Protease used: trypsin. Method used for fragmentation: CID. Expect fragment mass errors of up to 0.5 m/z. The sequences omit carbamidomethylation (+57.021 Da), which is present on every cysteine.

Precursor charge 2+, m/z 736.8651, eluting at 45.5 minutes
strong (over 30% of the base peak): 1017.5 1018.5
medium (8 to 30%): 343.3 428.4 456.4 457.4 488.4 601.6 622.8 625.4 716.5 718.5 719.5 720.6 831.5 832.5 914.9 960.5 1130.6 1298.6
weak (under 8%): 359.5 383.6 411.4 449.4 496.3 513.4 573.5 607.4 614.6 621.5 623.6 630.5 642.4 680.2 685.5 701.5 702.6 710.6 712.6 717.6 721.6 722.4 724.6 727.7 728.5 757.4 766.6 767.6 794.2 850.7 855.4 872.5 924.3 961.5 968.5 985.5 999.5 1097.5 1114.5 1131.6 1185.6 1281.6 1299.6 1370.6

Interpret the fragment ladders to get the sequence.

The precursor at m/z 736.8651 with charge 2+ has a neutral mass of 1471.716 Da.

The y ions, taken from the C-terminus, build up from water plus a proton (19.018):
y ion 359.5: +340.5 = an open gap
y ion 488.4: +128.9 = E
y ion 601.6: +113.2 = L/I
y ion 716.5: +114.9 = D
y ion 831.5: +115.0 = D
y ion 960.5: +129.0 = E
y ion 1017.5: +57.0 = G
y ion 1130.6: +113.1 = L/I
What is left from the last y ion to MH+: 342.1 = a gap, perhaps R + W

b series (read from the N-terminus; start 1.007, a proton):
b ion 343.3: +342.3 = a gap, perhaps R + W
b ion 456.4: +113.1 = L/I
b ion 513.4: +57.0 = G
b ion 642.4: +129.0 = E
b ion 757.4: +115.0 = D
b ion 872.5: +115.1 = D
b ion 985.5: +113.0 = L/I
b ion 1114.5: +129.0 = E
b ion 1185.6: +71.1 = A
b ion 1298.6: +113.0 = L/I
Between the last b ion and the whole peptide (MH+ - H2O): 156.1 = R

Sequence with mass gaps: [gap 342.3]LGEDDLEALR. L = Leu or Ile.

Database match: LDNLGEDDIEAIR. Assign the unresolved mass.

The gap of 342.3 is LDN, calculated 342.154.
Peptide mass: 1471.715 Da (calculated).

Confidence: very high
Interpreted peaks: {"y3+": 359.5, "y4+": 488.4, "y5+": 601.6, "y6+": 716.5, "y7+": 831.5, "y8+": 960.5, "y9+": 1017.5, "y10+": 1130.6, "y11++": 622.8, "b3+": 343.3, "b4+": 456.4, "b5+": 513.4, "b6+": 642.4, "b7+": 757.4, "b8+": 872.5, "b9+": 985.5, "b10+": 1114.5, "b11+": 1185.6, "b12+": 1298.6, "y9-H2O+": 999.5, "b5-NH3+": 496.3, "b6-NH3+": 625.4, "b8-NH3+": 855.4, "b9-NH3+": 968.5, "b10-NH3+": 1097.5, "b12-NH3+": 1281.6, "a4+": 428.4, "y6+ 13C": 717.6, "y7+ 13C": 832.5, "y8+ 13C": 961.5, "y9+ 13C": 1018.5, "y10+ 13C": 1131.6, "b12+ 13C": 1299.6}